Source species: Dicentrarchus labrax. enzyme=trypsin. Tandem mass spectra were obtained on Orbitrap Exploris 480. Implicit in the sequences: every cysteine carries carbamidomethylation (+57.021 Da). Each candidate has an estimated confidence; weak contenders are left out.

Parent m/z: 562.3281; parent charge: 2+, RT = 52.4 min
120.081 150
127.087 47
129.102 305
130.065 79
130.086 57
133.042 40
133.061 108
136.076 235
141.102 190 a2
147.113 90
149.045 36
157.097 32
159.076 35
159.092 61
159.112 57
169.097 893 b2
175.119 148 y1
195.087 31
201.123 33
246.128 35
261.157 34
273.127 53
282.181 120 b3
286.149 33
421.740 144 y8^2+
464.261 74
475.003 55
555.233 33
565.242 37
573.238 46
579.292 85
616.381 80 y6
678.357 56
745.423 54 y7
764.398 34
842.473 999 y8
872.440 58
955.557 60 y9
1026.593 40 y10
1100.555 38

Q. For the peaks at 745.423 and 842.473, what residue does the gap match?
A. Here the gap is 97.050, a match for proline (P) with its residue mass of 97.053.

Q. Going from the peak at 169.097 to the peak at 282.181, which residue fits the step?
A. Measured gap 113.084 versus residue mass 113.084: a match to leucine or isoleucine (L/I).

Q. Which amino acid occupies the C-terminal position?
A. R = arginine.

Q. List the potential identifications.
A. PAIPEALAVSR
Probability: 99%

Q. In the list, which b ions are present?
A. b2 and b3.